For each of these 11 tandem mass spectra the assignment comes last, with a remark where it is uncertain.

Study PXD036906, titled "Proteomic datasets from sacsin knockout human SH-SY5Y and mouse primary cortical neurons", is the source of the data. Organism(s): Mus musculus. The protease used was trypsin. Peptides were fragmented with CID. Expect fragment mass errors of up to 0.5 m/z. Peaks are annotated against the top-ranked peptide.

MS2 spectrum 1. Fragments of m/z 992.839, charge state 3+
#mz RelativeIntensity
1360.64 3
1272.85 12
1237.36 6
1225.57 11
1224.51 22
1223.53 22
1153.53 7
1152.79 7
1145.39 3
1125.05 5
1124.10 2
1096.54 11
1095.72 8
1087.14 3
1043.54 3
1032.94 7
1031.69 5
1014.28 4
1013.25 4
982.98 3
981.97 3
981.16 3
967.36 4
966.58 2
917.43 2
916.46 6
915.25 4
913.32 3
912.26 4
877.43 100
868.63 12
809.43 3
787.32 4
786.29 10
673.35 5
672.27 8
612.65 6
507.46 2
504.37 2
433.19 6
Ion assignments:
ion	m/z
y2	433.19
y3	504.37
y5	672.27
y7	786.29
y8	915.25
y9	1043.54
y16^2+	877.43
y19^2+	1032.94
b6	912.26
b7	1013.25
b9	1223.53
b13^2+	809.43
b16^2+	967.36
b23^2+	1272.85
y16-H2O^2+ or y16-NH3^2+	868.63
y7 13C	787.32
b6 13C	913.32
Best match: [TMT6plex]-TEGHEETPLPPAQ[Deamidated]SQTQEGGPAAGK[TMT6plex]
Estimated confidence: 25%
Runners-up: [TMT6plex]-TEGHEETPLPPAQSQ[Deamidated]TQEGGPAAGK[TMT6plex] 25%; [TMT6plex]-TEGHEETPLPPAQSQTQEGGPAAGK[TMT6plex] via the M+1 peak 20%; [TMT6plex]-TEGHEETPLPPAQSQTQ[Deamidated]EGGPAAGK[TMT6plex] 15%; another sequence or form 15%

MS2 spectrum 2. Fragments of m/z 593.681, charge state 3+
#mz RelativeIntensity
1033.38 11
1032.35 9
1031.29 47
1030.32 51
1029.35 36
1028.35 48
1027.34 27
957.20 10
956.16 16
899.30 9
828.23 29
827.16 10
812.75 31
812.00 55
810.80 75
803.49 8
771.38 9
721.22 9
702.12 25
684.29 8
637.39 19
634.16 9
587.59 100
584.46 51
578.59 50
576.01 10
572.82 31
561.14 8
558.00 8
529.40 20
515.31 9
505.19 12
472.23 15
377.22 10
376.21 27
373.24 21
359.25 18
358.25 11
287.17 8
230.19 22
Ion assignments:
ion	m/z
y1	376.21
y2	505.19
y3	634.16
y4	721.22
y7	1033.38
b3^2+	373.24
b5^2+	472.23
b6^2+	529.40
b7^2+	572.82
b8^2+	637.39
b9^2+	702.12
y1-H2O	358.25
y1-NH3	359.25
y1 13C	377.22
Best match: [TMT6plex]-K[TMT6plex]GTPTNSEEK[TMT6plex] via the M+1 peak
Estimated confidence: 99%
Calculated monoisotopic mass: 1777.0190 Da | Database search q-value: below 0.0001

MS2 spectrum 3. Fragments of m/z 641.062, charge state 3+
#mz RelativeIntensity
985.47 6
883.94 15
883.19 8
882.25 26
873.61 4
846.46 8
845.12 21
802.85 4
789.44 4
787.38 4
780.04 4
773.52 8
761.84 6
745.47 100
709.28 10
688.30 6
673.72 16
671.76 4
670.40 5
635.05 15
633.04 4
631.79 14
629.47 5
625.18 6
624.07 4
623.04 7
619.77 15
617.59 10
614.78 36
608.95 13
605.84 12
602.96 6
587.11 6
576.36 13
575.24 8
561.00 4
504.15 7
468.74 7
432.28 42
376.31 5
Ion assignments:
ion	m/z
y1	376.31
y2	504.15
y3	575.24
y4	688.30
y7	985.47
y8^2+	671.76
y9^2+	745.47
y10^2+	802.85
b2	432.28
b4^2+	468.74
b7^2+	617.59
b8^2+	673.72
b9^2+	709.28
b10^2+	773.52
y4-H2O	670.40
precursor-H2O^3+	635.05
Best match: [TMT6plex]-SN[Deamidated]FK[TMT6plex]PSLLAQK[TMT6plex]
Estimated confidence: 98%
Calculated monoisotopic mass: 1920.1653 Da | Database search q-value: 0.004

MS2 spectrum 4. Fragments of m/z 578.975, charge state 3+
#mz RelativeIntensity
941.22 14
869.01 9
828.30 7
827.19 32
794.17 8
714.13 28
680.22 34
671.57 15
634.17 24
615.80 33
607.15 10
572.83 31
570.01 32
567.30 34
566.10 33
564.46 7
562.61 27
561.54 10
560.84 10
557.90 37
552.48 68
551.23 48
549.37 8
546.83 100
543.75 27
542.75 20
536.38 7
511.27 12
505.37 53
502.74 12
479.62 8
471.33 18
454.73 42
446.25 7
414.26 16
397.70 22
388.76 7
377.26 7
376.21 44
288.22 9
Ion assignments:
ion	m/z
y1	376.21
y2	505.37
y3	634.17
y4	794.17
y4^2+	397.70
y5^2+	454.73
y6^2+	511.27
y7^2+	546.83
b5	714.13
b6	827.19
b6^2+	414.26
b7	941.22
b8^2+	551.23
b9^2+	615.80
b10^2+	680.22
b7^2+ or b2	471.33
precursor-H2O^3+	572.83
y1 13C	377.26
b6 13C	828.30
Best match: [TMT6plex]-IQN[Deamidated]GALNC[Carbamidomethyl]EEK[TMT6plex]
Estimated confidence: 90%
Calculated monoisotopic mass: 1733.9024 Da | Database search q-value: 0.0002

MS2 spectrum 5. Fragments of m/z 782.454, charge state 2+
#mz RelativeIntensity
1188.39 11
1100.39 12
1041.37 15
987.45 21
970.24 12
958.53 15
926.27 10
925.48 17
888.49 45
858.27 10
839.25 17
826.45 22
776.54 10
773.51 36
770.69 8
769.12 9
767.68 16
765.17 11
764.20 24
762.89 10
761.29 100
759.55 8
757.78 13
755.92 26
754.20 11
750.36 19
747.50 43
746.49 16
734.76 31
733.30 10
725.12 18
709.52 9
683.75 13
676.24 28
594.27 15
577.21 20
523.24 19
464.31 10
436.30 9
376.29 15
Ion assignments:
ion	m/z
y1	376.29
y2	523.24
y3	594.27
y4	725.12
y5	888.49
y6	987.45
y7	1100.39
b2	464.31
b3	577.21
b4	676.24
b5	839.25
b6	970.24
b7	1041.37
b8	1188.39
precursor-H2O^2+	773.51
Best match: [TMT6plex]-SFLVYMAFK[TMT6plex]
Estimated confidence: 99%
Calculated monoisotopic mass: 1562.8937 Da | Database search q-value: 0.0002

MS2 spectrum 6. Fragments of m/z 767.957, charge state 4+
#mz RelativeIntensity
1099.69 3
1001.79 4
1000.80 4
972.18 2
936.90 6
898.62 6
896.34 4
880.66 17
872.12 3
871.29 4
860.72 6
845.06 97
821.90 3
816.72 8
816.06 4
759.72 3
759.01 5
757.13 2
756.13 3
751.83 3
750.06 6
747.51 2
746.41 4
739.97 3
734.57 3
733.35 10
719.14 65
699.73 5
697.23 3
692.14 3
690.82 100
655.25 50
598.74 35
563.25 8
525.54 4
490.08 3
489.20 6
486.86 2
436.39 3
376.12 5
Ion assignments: nothing assigned
Best match: not identified

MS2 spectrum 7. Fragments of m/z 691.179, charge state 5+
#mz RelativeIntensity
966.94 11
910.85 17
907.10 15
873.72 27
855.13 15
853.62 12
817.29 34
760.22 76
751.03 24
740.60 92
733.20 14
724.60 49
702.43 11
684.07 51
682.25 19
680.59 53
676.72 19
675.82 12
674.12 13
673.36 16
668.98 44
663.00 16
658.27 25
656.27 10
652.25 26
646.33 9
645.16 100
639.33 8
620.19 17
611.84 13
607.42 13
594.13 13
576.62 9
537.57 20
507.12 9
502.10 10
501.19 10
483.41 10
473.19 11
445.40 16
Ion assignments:
ion	m/z
y2	473.19
y5^2+	445.40
y7^2+	537.57
y10^2+	724.60
y11^2+	760.22
y13^2+	873.72
y15^3+	658.27
b8^2+	611.84
b10^2+	740.60
b12^2+	853.62
b13^2+	910.85
b14^2+	966.94
Best match: [TMT6plex]-NIDHTLWLEQPENIATC[Carbamidomethyl]IALRPYPK[TMT6plex] via the M+1 peak
Estimated confidence: 98%
Calculated monoisotopic mass: 3449.8535 Da | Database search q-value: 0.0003

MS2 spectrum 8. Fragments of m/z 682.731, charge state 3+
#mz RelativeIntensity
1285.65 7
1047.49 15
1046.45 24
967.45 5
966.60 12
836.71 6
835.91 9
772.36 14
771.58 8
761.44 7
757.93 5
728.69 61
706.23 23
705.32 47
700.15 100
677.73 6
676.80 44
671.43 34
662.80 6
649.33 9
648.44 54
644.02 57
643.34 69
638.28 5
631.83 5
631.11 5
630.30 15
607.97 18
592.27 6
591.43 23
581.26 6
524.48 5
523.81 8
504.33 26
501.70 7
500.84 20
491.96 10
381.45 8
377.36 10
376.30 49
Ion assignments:
ion	m/z
y1	376.30
y2	504.33
y3	591.43
y4	648.44
y5	761.44
y5^2+	381.45
y8^2+	500.84
y11^2+	671.43
b5	705.32
b8^2+	523.81
b10^2+	607.97
b11	1285.65
b11^2+	643.34
b12^2+	700.15
b13^2+	728.69
b14^2+	772.36
b15^2+	835.91
y4-H2O	630.30
y8-H2O^2+	491.96
precursor-H2O^3+	676.80
y1 13C	377.36
y3 13C	592.27
y4-H2O 13C	631.11
y4 13C	649.33
b5 13C	706.23
Best match: [TMT6plex]-AVFSAPPFPAAIGSQK[TMT6plex]
Estimated confidence: 90%
Calculated monoisotopic mass: 2045.1715 Da | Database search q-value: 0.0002

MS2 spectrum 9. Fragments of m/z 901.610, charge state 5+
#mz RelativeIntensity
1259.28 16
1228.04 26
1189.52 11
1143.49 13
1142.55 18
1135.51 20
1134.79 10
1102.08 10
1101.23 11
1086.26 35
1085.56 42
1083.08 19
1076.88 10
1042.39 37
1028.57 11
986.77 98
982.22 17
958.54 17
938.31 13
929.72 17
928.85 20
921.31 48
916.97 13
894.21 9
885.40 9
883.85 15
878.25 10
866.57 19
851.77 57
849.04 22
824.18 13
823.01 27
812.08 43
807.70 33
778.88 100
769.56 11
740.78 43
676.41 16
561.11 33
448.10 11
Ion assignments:
ion	m/z
y4	448.10
y5	561.11
y7	823.01
y8	938.31
y9	1101.23
y18^2+	1085.56
y19^2+	1142.55
y20^3+	807.70
b5	894.21
b8	1259.28
b13^2+	928.85
b17^3+	778.88
b26^3+	1134.79
b24^3+ or b15^2+	1042.39
y7 13C	824.18
Best match: [TMT6plex]-FQPYESYDARPC[Carbamidomethyl]IPEHNPYRPGYGYDYDFDLGTDR via the M+1 peak
Estimated confidence: 90%
Calculated monoisotopic mass: 4502.0178 Da | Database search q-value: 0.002

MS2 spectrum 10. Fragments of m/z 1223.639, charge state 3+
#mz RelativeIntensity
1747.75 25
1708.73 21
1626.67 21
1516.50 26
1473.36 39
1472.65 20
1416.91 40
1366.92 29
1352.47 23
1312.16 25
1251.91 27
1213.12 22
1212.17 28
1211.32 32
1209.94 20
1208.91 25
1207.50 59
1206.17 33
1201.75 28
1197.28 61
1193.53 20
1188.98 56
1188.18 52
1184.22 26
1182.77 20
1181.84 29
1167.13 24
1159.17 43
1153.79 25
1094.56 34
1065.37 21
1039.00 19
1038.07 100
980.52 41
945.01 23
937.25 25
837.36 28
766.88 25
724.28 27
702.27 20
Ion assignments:
ion	m/z
y6	724.28
y7	837.36
y9	1065.37
y15	1708.73
b9^2+	766.88
b12^2+	945.01
b13^2+	980.52
b14^2+	1038.07
b15^2+	1094.56
b16^2+	1159.17
b18^2+	1251.91
b20^2+	1366.92
b22^2+	1472.65
b23^2+	1516.50
b25^2+	1626.67
b27^2+	1747.75
Best match: [TMT6plex]-K[TMT6plex]NNQSIIFENNQADLENATEVLSGYLER via the M+1 peak
Estimated confidence: 95%
Calculated monoisotopic mass: 3666.8895 Da | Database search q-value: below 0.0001

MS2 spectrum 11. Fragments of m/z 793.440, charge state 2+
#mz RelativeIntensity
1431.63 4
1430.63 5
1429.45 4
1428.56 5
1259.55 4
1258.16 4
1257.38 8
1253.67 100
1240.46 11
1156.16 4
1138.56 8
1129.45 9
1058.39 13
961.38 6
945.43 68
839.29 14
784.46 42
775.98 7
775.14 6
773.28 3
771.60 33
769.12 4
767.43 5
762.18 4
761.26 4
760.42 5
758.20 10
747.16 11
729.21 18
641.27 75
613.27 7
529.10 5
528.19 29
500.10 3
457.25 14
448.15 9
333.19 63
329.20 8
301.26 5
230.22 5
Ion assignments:
ion	m/z
y3	333.19
y4	448.15
y7	747.16
y9	945.43
y10	1058.39
y11	1129.45
y12	1257.38
b1	329.20
b2	457.25
b3	528.19
b4	641.27
b6	839.29
b9	1138.56
b10	1253.67
y7-H2O	729.21
y12-NH3	1240.46
a1	301.26
a3	500.10
a4	613.27
precursor-H2O^2+	784.46
b3 13C	529.10
Best match: [TMT6plex]-VQALPTPTTN[Deamidated]GTR
Estimated confidence: 90%
Calculated monoisotopic mass: 1584.8674 Da